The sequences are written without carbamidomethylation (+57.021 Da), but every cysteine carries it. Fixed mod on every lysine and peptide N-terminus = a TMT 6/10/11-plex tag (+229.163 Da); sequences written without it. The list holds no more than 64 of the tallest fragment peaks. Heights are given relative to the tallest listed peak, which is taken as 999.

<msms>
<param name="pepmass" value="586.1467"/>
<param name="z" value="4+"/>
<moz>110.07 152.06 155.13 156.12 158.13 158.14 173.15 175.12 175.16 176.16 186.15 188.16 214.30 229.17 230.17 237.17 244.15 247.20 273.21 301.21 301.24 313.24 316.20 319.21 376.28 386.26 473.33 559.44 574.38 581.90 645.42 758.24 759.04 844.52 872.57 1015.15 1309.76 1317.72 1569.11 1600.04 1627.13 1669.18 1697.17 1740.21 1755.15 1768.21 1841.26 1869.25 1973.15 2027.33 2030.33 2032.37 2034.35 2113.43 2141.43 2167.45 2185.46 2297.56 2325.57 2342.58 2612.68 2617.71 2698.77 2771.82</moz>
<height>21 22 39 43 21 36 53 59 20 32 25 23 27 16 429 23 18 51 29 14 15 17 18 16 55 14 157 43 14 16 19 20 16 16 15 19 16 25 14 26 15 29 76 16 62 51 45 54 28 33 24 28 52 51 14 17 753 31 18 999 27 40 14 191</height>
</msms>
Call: KPKKVAGAATPK
Reliability: good, 90%
PTMs: only the fixed ones
Cleavages seen: 7 of 11
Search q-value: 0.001
Protein match: Histone H1.3 (H1-3, P16402)
Protein positions: 138-149
Species: Homo sapiens
Order not fixed by the main ion series: P2-V5, G7-A8
Ions assigned: intact tag (230.17), y2^2+ (237.17), y1 (376.28), y2 (473.33), a1 (559.44), y3 (574.38), precursor-NH3^4+ (581.90), y4 (645.42), y7 (844.52), b6 (1569.11), a8 (1669.18), b8 (1697.17), a9 (1740.21), y11 (1755.15), b9 (1768.21), a10 (1841.26), b10 (1869.25)

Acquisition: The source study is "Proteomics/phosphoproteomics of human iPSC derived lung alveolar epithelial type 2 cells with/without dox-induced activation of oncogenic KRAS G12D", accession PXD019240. Species of origin: Homo sapiens. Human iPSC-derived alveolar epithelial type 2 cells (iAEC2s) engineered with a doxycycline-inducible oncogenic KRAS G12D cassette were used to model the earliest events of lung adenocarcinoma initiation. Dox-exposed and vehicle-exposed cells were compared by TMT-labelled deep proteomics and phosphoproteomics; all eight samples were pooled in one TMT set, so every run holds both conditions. Conditions of this sample: strain: iPSC line with NKX2-1 GFP and SFTPC tdTomato reporters; material: iPSC-derived alveolar epithelial type 2 cells; genotype: doxycycline-inducible KRAS G12D in AAVS1; extract: phosphopeptide enrichment; tmt mix: doxycycline vs vehicle. The protease here was trypsin. Acquisition was done on Q Exactive HF-X. Charge deconvolution was applied to those fragments whose charge was readable.